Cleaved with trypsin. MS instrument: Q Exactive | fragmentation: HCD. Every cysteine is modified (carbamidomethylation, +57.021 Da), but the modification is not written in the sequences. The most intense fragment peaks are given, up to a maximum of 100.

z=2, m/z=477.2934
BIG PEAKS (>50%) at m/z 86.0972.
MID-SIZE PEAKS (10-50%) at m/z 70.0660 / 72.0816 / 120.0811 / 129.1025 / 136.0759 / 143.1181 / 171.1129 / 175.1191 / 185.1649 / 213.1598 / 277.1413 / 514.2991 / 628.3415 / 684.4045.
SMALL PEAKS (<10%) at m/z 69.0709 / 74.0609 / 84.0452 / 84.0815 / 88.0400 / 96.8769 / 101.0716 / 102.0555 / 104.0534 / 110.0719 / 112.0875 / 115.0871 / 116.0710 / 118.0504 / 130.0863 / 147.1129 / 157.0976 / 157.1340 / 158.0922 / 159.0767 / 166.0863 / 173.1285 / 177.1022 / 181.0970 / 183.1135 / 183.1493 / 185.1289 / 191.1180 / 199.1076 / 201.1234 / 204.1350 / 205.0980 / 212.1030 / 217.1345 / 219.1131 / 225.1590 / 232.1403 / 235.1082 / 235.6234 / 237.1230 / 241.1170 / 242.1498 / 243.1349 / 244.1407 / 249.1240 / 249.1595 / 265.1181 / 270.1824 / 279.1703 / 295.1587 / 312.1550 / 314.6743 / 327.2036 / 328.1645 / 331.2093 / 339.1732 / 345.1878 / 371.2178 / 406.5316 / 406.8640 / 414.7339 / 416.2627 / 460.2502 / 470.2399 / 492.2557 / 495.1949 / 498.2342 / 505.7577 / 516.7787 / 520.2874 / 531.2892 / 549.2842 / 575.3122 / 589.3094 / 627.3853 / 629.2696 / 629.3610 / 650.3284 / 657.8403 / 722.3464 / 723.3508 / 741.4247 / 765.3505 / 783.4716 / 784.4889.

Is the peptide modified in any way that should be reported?
The answer is no.

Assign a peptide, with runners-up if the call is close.
LVLPDGAIR, almost certain, 98%

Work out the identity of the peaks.
70.07 imm. P, 72.08 imm. V, 86.10 imm. L/I, 88.04 imm. D, 112.09 imm. R-NH3, 158.09 y1-NH3, 175.12 y1, 185.16 a2, 213.16 b2, 242.15 int(GAI), 314.67 y6^2, 371.22 y7^2, 416.26 y4, 531.29 y5, 628.34 y6, 741.42 y7

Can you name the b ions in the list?
b2.